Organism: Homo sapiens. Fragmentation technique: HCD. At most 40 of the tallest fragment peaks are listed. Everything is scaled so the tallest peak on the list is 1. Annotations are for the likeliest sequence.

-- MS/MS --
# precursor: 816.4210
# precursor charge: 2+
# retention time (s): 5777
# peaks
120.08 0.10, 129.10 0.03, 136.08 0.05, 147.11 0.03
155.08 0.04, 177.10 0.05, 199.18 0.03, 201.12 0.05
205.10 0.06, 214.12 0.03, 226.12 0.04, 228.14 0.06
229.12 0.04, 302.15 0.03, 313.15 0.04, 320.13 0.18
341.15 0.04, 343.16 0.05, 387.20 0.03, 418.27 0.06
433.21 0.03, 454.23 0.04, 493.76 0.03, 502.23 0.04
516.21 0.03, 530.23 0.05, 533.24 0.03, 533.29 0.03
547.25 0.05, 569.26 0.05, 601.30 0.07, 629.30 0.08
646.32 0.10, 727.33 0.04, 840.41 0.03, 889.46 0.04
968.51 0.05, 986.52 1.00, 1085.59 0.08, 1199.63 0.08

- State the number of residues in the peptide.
  16 residues.

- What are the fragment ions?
  986.52: y10 | 320.13: b3 | 646.32: b6 | 120.08: imm. F | 629.30: b6-17 | 1085.59: y11 | 1199.63: y12 | 418.27: y4 | 205.10: b2 | 228.14: internal LN | 201.12: internal SL | 530.23: b5-17 | 569.26: internal PGGEID | 343.16: internal DLN | 968.51: y10-18 | 547.25: b5 | 177.10: a2 | 889.46: y9 | 155.08: internal PG | 229.12: internal DL | 454.23: internal PGGEI | 341.15: internal PGGE | 147.11: y1 | 533.29: y5 | 129.10: y1-18 | 433.21: b4 | 493.76: y10^2+ | 214.12: internal NV

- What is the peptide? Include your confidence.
  GFDLNVPGGEIDASLK (99%)

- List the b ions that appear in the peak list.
  b2, b3, b4, b5 and b6.